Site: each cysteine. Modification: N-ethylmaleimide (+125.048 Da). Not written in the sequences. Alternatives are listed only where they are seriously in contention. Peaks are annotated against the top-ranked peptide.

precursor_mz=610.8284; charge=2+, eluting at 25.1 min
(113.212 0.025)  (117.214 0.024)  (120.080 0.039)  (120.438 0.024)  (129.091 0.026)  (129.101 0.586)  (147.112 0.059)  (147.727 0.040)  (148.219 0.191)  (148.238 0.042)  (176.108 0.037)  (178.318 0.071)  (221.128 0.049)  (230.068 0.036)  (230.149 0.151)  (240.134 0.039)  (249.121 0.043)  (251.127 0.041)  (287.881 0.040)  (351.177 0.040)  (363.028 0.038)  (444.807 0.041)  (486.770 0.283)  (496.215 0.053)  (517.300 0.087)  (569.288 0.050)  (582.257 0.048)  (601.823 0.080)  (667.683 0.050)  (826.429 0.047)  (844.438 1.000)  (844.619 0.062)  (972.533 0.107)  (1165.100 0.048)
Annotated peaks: immonium F at 120.080, y1-H2O at 129.101, y1 at 147.112, a2 at 221.128, int TK at 230.149, b2 at 249.121, y8^2+ at 486.770, y4 at 517.300, int PTEIQ at 569.288, prec-H2O^2+ at 601.823, y7-H2O at 826.429, y7 at 844.438, y8 at 972.533
Assignment: FTKPTEIQEK
Confidence in the match: fairly high
Elemental formula: C55H89N13O18 | Precursor mass error: -2.1 ppm | Intensity explained: 72% | Bond coverage: 4 of 9 | Neutral mass: 1219.642 Da | Order not shown by the fragments: F1-T2, P4-E6, I7-E9

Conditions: Organisms in this study: Yarrowia lipolytica and Rhodotorula toruloides. Recorded for this sample: strain: IFO0880; material: cells; method: label-free data-dependent acquisition, Orbitrap Fusion Lumos. The protease used was trypsin. The fragments were produced by HCD.